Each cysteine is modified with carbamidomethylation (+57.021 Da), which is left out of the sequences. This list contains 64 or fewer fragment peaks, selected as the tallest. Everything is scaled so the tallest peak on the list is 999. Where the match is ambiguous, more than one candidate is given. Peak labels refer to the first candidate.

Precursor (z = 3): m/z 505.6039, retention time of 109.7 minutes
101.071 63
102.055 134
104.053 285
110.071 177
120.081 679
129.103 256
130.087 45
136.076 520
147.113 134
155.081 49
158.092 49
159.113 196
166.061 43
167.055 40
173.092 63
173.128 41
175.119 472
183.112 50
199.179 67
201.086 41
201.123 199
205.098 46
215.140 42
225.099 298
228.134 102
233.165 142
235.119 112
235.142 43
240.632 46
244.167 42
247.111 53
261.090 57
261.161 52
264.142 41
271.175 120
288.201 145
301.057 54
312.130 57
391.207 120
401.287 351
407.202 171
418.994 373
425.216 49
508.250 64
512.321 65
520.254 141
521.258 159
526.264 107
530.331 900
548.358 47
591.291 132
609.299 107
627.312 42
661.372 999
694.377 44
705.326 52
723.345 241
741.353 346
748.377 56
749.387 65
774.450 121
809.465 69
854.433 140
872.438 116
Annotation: [(661.372, "y5"), (530.331, "y4"), (175.119, "y1"), (401.287, "y3"), (741.353, "b7"), (225.099, "b2"), (104.053, "immonium M"), (723.345, "b7-H2O"), (201.123, "internal SL"), (110.071, "immonium H"), (407.202, "b4-H2O"), (288.201, "y2"), (854.433, "b8"), (102.055, "immonium E"), (774.450, "y6"), (271.175, "y2-NH3"), (609.299, "b6-H2O"), (526.264, "b5"), (228.134, "internal NI"), (512.321, "y4-H2O"), (508.250, "b5-H2O"), (312.130, "b3"), (261.090, "internal ME"), (183.112, "internal SL-H2O"), (425.216, "b4"), (158.092, "y1-NH3"), (215.140, "internal LT"), (627.312, "b6"), (173.128, "internal SL-CO")]
Putative peptide: SHSLTTNIMEILR [99%]
Theoretical neutral mass: 1513.7923 Da
Bonds covered: 11 of 12
Protein's organism: Homo sapiens
Precursor neutral mass: 1513.790 Da
Termini: one end was not made by the enzyme

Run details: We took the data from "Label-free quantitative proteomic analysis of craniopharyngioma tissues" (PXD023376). The sample is from Homo sapiens. Experimental condition: material: tumor tissue; clinical group: adamantinomatous craniopharyngioma. The peptides come from proteins digested with trypsin. Fragmentation was carried out by HCD, with Q Exactive Plus as the instrument.